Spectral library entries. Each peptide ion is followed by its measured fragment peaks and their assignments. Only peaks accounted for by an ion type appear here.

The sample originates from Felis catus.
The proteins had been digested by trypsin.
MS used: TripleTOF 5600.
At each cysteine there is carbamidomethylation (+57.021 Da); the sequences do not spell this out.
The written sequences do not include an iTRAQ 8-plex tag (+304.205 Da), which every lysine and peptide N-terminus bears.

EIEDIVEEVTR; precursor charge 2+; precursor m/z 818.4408
158.092=2.4 = y1-NH3
175.118=7.6 = y1
305.213=3.2 = tag ion
358.161=3.0 = int IED
375.237=4.2 = y3
434.252=15.8 = b1
504.271=4.7 = y4
547.344=3.0 = b2
633.318=4.3 = y5
676.373=2.2 = b3
732.401=2.0 = y6
791.416=7.7 = b4
809.431=2.3 = parent-H2O²⁺
845.470=7.7 = y7
904.498=3.1 = b5
960.507=2.5 = y8
1089.556=5.2 = y9
1202.614=9.7 = y10
1635.884=100.0 = parent
Match probability: 99%

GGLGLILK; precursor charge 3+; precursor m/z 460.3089
362.232=15.4 = b1
391.256=2.8 = a2
419.254=29.2 = b2
451.316=47.1 = y1
504.346=14.3 = a3
532.338=23.9 = b3
561.360=4.3 = a4
564.405=1.4 = y2
589.358=100.0 = b4
674.446=24.6 = a5
677.482=3.1 = y3
702.442=49.6 = b5
815.525=6.4 = b6
Match probability: 99%

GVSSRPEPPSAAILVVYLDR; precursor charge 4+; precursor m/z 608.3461
136.076=58.0 = imm. Y
175.118=79.1 = y1
185.166=15.0 = int LV-CO
213.159=26.6 = int LV
229.119=15.2 = int LD
263.142=12.3 = int VY
273.118=15.0 = y2-NH3
566.293=62.5 = y4
649.844=33.9 = b10²⁺
665.365=89.3 = y5
764.443=60.2 = y6
777.419=21.3 = b13²⁺
877.526=26.6 = y7
1017.581=32.3 = b7
1114.615=14.1 = b8
1280.702=27.3 = b10-H2O
1299.713=29.3 = y12-NH3
1369.735=73.1 = b11
1440.794=100.0 = b12
1525.873=14.6 = a13
1553.886=31.8 = b13
Match probability: 99%

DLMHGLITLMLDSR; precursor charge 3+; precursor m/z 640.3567
104.052=13.0 = imm. M
110.071=96.9 = imm. H
175.118=19.5 = y1
245.127=18.2 = y2-NH3
262.149=85.1 = y2
360.155=19.9 = y3-NH3
420.238=100.0 = b1
486.265=23.4 = b6²⁺
533.327=21.0 = b2
636.366=25.4 = a3
664.362=80.1 = b3
734.391=23.9 = y6
773.429=15.6 = a4
801.417=39.1 = b4
829.438=13.7 = b12²⁺
835.435=53.8 = y7
858.452=68.0 = b5
948.536=21.0 = y8
1167.656=26.0 = b8-H2O
Match probability: 90%

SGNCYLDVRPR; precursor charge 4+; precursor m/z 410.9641
112.088=10.1 = imm. R-NH3
136.077=54.7 = imm. Y
158.094=14.8 = y1-NH3
175.121=51.8 = y1
255.144=16.2 = y2-NH3
272.172=39.2 = y2
305.213=100.0 = tag ion
392.240=18.8 = b1
431.251=9.5 = b2-H2O
510.310=25.7 = y4-NH3
527.343=63.6 = y4
625.350=11.1 = y5-NH3
755.450=11.4 = y6
918.523=10.3 = y7
Match probability: 99%

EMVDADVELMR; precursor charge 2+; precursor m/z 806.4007
158.093=1.6 = y1-NH3
175.120=10.7 = y1
229.118=1.5 = int VE
289.134=3.7 = y2-NH3
306.160=1.8 = y2
401.168=1.7 = int VDAD
402.219=2.7 = y3-NH3
406.255=2.2 = a1
419.245=10.8 = y3
434.254=24.6 = b1
537.298=2.6 = a2
548.287=2.5 = y4
565.293=10.2 = b2
636.363=1.8 = a3
647.354=35.0 = y5
664.361=6.9 = b3
762.381=2.1 = y6
779.385=9.0 = b4
833.421=27.1 = y7
850.426=1.6 = b5
948.447=11.2 = y8
965.455=17.3 = b6
1047.520=9.6 = y9
1064.528=1.9 = b7
1178.552=27.5 = y10
1193.561=7.3 = b8
1611.797=100.0 = parent
Match probability: 99%